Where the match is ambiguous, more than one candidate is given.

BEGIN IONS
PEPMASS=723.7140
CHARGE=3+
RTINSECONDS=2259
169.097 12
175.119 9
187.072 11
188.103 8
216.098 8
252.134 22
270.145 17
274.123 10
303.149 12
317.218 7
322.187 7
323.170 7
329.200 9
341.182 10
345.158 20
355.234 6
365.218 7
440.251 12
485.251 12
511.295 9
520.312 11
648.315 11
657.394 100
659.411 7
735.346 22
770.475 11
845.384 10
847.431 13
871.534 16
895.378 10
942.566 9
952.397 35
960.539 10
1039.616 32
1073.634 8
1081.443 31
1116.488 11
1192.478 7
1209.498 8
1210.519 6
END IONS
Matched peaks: y7 657.394; y11 1039.616; int. PAT-H2O 252.134; b3 345.158; int. PAT 270.145; y9 871.534; y18-H2O 2+ 847.431; int. PA 169.097; int. PGSVV 440.251; y11 2+ 520.312; y8 770.475; int. EG 187.072; int. PGSV 341.182; b8 845.384; b2 274.123; y7 2+ 329.200; y10 942.566; y3 317.218
Match: IC[+57.0215]AINSEGVGEPATIPGSVVAK
ID confidence: 90%
Theoretical neutral mass: 2168.1147 Da
Share of listed intensity explained: 57%
Backbone bonds with an ion: 9 of 21
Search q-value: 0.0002
Measured neutral mass: 2168.120 Da
Order not shown by the fragments: I1-C2, I4-G8, V9-E11, P16-V19, V20-K22
Apparently also in the isolation window: NTFKIENLQEGC[+57.0215]SYYFR (3+), giving y1 175.119; b2 216.098; y2 322.187; y3 485.251; y4 648.315; y5 735.346; y6 895.378; y7 952.397; y8 1081.443; y9 1209.498

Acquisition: The specimen is from Sus scrofa domesticus. Decellularized porcine heart extracellular matrix (HEM) hydrogel, used as a scaffold for engineered human cardiac tissues, was profiled by bottom-up proteomics. The design tests reproducibility across production batches from one donor (A#1–A#3) and across different donor hearts (A, B, C). Porcine hearts decellularized and processed to ECM hydrogel; bottom-up proteomics digestion; LC-MS/MS on Q Exactive HF. Sample details: material: decellularized heart extracellular matrix hydrogel. Protease for the digest: trypsin. Peptides were fragmented with HCD and the spectra were recorded on Q Exactive HF.